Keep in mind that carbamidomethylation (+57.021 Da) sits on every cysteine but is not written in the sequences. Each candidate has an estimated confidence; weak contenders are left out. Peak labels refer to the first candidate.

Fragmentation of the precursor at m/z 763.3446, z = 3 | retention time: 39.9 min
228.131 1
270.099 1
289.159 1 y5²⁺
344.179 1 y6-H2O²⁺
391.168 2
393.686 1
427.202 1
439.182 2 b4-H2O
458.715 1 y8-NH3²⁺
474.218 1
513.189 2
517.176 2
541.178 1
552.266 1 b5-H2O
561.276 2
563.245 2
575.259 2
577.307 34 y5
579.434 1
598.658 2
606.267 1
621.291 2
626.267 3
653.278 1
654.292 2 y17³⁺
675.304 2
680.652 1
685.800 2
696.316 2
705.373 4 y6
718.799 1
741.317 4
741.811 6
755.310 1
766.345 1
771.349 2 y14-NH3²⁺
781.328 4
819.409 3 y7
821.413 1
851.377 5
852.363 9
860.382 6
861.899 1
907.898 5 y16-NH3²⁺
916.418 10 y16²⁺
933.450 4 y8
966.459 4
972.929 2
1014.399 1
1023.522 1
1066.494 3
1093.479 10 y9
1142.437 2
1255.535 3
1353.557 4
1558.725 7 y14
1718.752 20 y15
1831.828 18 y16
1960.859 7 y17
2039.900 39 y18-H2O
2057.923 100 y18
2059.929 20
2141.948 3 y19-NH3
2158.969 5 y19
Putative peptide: ETPEICGSHAICNNQPGTFR
Confidence: near certain
Formula: C94H146N30O33S2 | Error: +0.4 ppm | Explained intensity: 70% | Backbone bonds with an ion: 11 of 19 | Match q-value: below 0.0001 | Neutral mass: 2287.012 Da | Residues whose order the peaks leave open: G7-I11, P16-R20

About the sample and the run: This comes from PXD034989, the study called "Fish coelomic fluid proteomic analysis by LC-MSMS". The peptides result from digestion with trypsin. What were the spectra measured on? timsTOF Pro.